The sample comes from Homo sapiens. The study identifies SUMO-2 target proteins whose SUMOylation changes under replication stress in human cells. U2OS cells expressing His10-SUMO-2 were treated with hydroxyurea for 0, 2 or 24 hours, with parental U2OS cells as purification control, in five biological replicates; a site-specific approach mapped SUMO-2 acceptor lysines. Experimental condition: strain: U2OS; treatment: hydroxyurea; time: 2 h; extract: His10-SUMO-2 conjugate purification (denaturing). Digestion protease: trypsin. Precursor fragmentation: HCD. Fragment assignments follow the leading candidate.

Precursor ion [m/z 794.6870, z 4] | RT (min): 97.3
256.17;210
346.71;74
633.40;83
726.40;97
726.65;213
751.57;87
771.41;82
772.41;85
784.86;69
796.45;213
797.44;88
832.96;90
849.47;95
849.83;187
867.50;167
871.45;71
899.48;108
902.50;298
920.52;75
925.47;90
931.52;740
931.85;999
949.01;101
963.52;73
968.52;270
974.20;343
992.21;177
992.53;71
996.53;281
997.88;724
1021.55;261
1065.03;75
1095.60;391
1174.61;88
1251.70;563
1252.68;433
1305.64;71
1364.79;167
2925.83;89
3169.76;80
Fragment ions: 633.40 (y6), 796.45 (y7), 867.50 (y8), 996.53 (y9), 1095.60 (y10), 1251.70 (y12), 1364.79 (y13), 832.96 (y15^2), 902.50 (y24^3), 931.52 (y25^3), 974.20 (y26^3), 997.88 (y27^3), 1021.55 (y28^3), 256.17 (b3), 849.47 (y8-H2O), 1252.68 (b12-H2O)
Proposed sequence: LAAQSC(+57.02)ALSLVRQLYHLGVVEAYSGLTKK (0.90)
Modified residues: carbamidomethylation on C6 | Molecular formula: C142H235N39O41S | Protein's organism: Homo sapiens | Neutral mass: 3174.719 Da | Order taken from the database: C6-L14, Y15-H16, G18-V19, S24-K29